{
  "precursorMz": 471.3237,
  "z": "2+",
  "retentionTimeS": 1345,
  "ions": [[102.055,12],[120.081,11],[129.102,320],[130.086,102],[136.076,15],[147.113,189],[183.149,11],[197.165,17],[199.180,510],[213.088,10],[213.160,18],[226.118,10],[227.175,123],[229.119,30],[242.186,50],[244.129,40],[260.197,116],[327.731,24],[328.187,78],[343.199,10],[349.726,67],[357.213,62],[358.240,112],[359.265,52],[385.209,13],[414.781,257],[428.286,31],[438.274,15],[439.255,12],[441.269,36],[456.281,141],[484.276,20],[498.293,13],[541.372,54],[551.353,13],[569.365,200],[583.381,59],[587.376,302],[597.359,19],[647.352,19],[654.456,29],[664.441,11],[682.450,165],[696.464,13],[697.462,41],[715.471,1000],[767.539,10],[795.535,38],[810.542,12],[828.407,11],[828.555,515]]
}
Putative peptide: ILKDLVLK (high, 99%)
Monoisotopic mass: 940.6321 Da
Precursor error: +0.8 ppm
Explained intensity: 93%
Bonds covered: 6 of 7
Source protein: Isoleucine--tRNA ligase (ileS, B2UM84)
Organism: Akkermansia muciniphila
Residues the ladder does not order: D4-L5
Fragment matches:
715.471  y6
828.555  y7
199.180  a2
129.102  y1-H2O
587.376  y5
414.781  y7++
569.365  y5-H2O
147.113  y1
682.450  b6
456.281  int(KDLV)
227.175  b2
260.197  y2
358.240  y6++
130.086  y1-NH3
328.187  int(DLV)
349.726  y6-NH3++
357.213  int(LKD)
583.381  b5
359.265  y3
242.186  y2-H2O
697.462  y6-H2O
244.129  int(KD)
795.535  b7
441.269  int(DLVL)
229.119  int(DL)
654.456  a6
213.160  int(LV)
810.542  y7-H2O
664.441  b6-H2O
767.539  a7

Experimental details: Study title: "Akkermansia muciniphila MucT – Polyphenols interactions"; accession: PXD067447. Organism of origin: Akkermansia muciniphila ATCC BAA-835. The sample: strain: MucT (ATCC BAA-835); material: cells; medium: basal medium; treatment: vehicle control; time: 12 h. Protein cleavage by trypsin. Spectra were recorded on Orbitrap Exploris 480 using HCD fragmentation.